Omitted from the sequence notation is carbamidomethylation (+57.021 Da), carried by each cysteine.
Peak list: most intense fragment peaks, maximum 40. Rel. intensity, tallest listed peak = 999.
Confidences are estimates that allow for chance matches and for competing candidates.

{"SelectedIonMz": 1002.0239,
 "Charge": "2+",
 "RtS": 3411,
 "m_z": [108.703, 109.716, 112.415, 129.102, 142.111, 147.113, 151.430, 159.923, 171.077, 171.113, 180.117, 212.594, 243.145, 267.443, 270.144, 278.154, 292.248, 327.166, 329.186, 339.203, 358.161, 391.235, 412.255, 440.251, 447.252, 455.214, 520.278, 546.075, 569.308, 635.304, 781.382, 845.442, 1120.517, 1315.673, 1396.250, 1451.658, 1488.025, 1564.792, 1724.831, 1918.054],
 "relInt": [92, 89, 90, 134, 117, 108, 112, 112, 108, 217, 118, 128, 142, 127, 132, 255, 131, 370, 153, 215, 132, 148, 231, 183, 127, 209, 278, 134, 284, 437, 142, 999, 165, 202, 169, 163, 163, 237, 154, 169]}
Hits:
#1 TPAGLFTEVELPIN(deam)EIMK: very high
Calculated mass: 2002.0333 Da
Intensity explained: 59%
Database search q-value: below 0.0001
Precursor neutral mass: 2002.033 Da
Order not fixed by the main ion series: T1-A3, F6-T7, E8-L11, P12-I13
Peaks accounted for: 129.102 [y1-H2O], 147.113 [y1], 171.113 [a2], 270.144 [b3], 278.154 [y2], 327.166 [b4], 339.203 [PAGL internal], 358.161 [EVE internal], 391.235 [y3], 412.255 [a5], 440.251 [b5], 455.214 [PIN(deam)E internal], 520.278 [y4], 569.308 [b6-H2O], 635.304 [y5], 845.442 [y7], 1315.673 [y11]

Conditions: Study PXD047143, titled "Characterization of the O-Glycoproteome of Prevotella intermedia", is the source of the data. The specimen is from Prevotella intermedia ATCC 25611 = DSM 20706. Sample details: strain: ATCC 25611. Cleaved with trypsin. Spectrometer: Orbitrap Fusion Lumos.